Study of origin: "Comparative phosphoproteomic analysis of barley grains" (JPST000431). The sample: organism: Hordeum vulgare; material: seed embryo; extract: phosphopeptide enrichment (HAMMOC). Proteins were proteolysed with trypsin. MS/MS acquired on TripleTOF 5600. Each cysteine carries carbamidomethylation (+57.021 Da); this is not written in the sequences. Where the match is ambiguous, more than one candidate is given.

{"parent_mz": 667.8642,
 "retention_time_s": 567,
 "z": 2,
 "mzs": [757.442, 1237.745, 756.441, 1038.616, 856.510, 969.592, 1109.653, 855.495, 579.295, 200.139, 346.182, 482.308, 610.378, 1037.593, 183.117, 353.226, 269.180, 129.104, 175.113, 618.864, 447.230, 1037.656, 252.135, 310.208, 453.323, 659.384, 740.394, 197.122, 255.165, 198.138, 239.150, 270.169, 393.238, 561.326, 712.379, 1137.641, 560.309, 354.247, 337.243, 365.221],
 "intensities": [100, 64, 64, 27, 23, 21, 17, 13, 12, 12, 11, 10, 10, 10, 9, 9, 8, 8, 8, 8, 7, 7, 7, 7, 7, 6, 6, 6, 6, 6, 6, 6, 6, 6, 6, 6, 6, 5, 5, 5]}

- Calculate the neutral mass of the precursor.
  Subtract 1.00728 from the m/z and multiply the result by 2: 1333.714 Da.

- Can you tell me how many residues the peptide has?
  12 residues in total.

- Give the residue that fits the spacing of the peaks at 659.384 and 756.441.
  Between the peaks lies a gap of 97.057, matching proline (P), for which the residue mass is 97.053.

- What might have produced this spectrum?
  KAS(+79.97)IVPVLTGNR, 99%

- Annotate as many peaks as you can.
    346.182 y3
  447.230 y4
  560.309 y5
  659.384 y6
  756.441 y7
  855.495 y8
  200.139 b2
  579.295 b5
  1037.593 y10-H3PO4
  618.864 prec-H3PO4++

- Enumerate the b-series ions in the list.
  b2 and b5.